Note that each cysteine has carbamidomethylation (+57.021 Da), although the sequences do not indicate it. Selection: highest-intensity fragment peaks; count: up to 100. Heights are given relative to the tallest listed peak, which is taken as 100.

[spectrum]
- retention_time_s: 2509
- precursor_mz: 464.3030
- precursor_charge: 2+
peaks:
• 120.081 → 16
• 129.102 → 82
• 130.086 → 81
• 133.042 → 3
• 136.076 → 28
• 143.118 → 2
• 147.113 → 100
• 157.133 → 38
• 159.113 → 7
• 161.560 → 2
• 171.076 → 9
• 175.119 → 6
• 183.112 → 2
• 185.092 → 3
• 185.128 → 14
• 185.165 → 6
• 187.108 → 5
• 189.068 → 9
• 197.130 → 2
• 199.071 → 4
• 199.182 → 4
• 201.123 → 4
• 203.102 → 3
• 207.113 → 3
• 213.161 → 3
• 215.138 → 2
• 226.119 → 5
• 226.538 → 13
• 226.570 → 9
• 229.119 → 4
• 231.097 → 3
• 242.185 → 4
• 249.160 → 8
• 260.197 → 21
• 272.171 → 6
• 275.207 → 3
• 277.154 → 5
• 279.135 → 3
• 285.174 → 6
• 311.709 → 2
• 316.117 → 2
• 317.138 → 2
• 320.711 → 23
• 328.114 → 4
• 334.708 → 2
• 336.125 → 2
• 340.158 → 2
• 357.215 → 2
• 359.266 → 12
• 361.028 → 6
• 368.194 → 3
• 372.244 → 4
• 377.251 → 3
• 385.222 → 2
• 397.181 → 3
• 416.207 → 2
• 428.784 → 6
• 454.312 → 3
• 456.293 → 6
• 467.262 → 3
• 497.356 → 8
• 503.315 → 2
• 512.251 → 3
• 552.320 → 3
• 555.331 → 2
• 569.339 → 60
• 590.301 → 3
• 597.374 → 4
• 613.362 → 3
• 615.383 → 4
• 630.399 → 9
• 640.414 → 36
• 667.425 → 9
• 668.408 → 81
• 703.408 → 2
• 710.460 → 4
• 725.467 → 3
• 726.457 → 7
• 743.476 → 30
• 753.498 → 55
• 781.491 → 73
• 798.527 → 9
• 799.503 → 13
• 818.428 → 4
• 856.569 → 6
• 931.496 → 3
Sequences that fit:
#1 ALIRDVLK [0.99]
PTMs: none | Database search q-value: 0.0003 | Protein match: ABC transporter substrate-binding protein (CBS1_09695, A0ABX5QTY2) | Protein positions: 386-393 | Observed mass: 926.591 Da | Specificity: one end was not made by the enzyme | Residues whose order the peaks leave open: none
Ion assignments:
147.113 y1 +K
260.197 y2 +L
359.266 y3 +V
630.399 y5 +RD
743.476 y6 +I
372.244 y6++
856.569 y7 +L
428.784 y7++
185.128 b2 +AL
454.312 b4 +IR
569.339 b5 +D
285.174 b5++
668.408 b6 +V
334.708 b6++
781.491 b7 +L
129.102 y1-H2O
130.086 y1-NH3
242.185 y2-H2O
613.362 y5-NH3
725.467 y6-H2O
726.457 y6-NH3
157.133 a2
640.414 a6
753.498 a7
185.165 int. VL-CO
213.161 int. VL
385.222 int. IRD

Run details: Taxon: Fervidobacterium changbaicum. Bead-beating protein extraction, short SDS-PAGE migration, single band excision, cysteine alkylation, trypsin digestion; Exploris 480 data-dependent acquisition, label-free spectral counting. Conditions of this sample: strain: CBS-1; genome: CP026721. Digest: trypsin. MS/MS acquired on Orbitrap Exploris 480.